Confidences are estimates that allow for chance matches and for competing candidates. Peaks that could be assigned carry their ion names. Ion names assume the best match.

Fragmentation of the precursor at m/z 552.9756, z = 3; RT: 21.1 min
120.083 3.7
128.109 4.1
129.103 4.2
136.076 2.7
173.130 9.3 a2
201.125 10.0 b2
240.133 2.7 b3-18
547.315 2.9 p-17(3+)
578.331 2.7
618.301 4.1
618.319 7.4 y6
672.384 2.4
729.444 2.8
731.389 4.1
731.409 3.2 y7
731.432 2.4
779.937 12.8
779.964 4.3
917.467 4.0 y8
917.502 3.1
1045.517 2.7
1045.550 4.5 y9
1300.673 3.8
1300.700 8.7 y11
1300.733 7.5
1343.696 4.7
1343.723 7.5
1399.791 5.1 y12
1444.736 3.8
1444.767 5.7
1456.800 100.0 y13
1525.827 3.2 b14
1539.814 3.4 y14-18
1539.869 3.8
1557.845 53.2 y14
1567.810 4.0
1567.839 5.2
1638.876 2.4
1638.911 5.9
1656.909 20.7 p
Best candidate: VTGVVRQWLSRGGEI
Estimated confidence: confident
Monoisotopic mass: 1655.9107 Da
Precursor mass error: -3.5 ppm
Share of listed intensity explained: 68%
Bonds covered: 9 of 14
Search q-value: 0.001
Measured neutral mass: 1655.905 Da
Order not fixed by the main ion series: V5-R6, S10-E14

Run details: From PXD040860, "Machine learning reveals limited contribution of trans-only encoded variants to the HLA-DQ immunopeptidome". The sample originates from Homo sapiens. Sample conditions: run type: fraction series; strain: IHW09072; material: HLA-homozygous B lymphoblastoid cells; medium: RPMI with 15% fetal bovine serum and sodium pyruvate; extract: HLA-DQ-bound peptides (SPVL3 antibody affinity eluate); fraction: RP-HPLC fraction 24. Protease treatment was omitted before the peptides were measured. Spectra were acquired on TripleTOF 5600.